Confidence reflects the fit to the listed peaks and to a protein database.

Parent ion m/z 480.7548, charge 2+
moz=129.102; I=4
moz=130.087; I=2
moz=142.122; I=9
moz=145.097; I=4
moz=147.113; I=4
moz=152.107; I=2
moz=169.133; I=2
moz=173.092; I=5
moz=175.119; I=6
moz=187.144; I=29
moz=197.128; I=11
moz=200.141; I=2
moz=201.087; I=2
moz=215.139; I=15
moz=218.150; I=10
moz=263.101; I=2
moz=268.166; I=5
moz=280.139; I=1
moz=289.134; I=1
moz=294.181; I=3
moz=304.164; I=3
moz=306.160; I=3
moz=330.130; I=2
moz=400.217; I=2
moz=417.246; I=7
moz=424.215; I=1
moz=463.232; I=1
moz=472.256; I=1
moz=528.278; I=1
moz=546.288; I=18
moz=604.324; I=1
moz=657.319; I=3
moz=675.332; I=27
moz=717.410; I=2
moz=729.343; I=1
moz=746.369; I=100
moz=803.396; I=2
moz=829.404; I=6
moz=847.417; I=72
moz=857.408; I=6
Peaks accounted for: y1 +R at 175.12, y2 +E at 304.16, y3 +L at 417.25, y4 +E at 546.29, y5 +E at 675.33, y6 +A at 746.37, y7 +T at 847.42, y7++ at 424.22, b2 +IT at 215.14, y3-NH3 at 400.22, y4-H2O at 528.28, y5-H2O at 657.32, y6-NH3 at 729.34, y7-H2O at 829.40, b2-H2O at 197.13, b3-H2O at 268.17, a2 at 187.14, TA-CO internal at 145.10, TA internal at 173.09, AE internal at 201.09, AEE internal at 330.13
Suggested sequence: ITAEELER, probability 99%
Molecular formula: C40H69N11O16
Monoisotopic mass: 959.4924 Da
Precursor error: +2.8 ppm
Share of listed intensity explained: 84%
From protein: TonB-dependent receptor plug (Celly_0153, F0RGG3)
Protein positions: 56-63
Order not fixed by the main ion series: none

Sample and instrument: The study covers Cellulophaga lytica and Pseudosulfitobacter pseudonitzschiae. Sample details: material: cells from agar colonies; medium: RMAR agar (1.2% agar). Peptides were produced with trypsin as the protease. The mass spectrometer used was Orbitrap Exploris 480, with HCD as the fragmentation method.